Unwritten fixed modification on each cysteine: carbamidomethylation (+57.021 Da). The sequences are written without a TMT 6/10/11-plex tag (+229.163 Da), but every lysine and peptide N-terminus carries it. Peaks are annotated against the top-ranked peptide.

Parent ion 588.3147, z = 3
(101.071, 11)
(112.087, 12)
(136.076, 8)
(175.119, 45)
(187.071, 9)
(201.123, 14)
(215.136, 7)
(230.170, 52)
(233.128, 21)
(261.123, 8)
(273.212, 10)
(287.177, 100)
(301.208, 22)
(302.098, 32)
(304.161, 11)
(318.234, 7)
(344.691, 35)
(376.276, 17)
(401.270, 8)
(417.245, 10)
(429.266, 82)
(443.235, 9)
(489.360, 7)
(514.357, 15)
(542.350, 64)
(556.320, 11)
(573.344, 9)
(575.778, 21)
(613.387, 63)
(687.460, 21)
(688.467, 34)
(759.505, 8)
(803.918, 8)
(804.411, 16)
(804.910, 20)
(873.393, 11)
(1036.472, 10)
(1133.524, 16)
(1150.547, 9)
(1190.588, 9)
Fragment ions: 175.119 y1 +R, 304.161 y2 +E, 573.344 y4 +LR, 287.177 y4++, 344.691 y5++ +D, 1150.547 y9, 575.778 y9++, 301.208 b1 +A, 429.266 b2 +Q, 542.350 b3 +L, 613.387 b4 +A, 1190.588 b9, 443.235 y3-NH3, 556.320 y4-NH3, 1036.472 y8-NH3, 1133.524 y9-NH3, 273.212 a1, 401.270 a2, 514.357 a3, 233.128 int. PY-CO, 261.123 int. PY, 101.071 Q immonium, 112.087 R-NH3 immonium, 136.076 Y immonium, 230.170 whole tag
Hits: {"AQLAPYSDDLRER": 0.99}
Modified residues: only the fixed ones | Molecular formula: C73[13C]4H124N21[15N]O25 | Monoisotopic mass: 1761.9213 Da | Mass error: +0.6 ppm | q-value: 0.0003 | Neutral mass: 1761.922 Da

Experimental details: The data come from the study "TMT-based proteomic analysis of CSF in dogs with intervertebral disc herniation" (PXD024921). Sample species: Canis lupus familiaris. Sample details: material: cerebrospinal fluid; multiplexed groups: intervertebral disc herniation and healthy control, with pooled internal standard. enzyme=trypsin. MS used: Q Exactive Plus.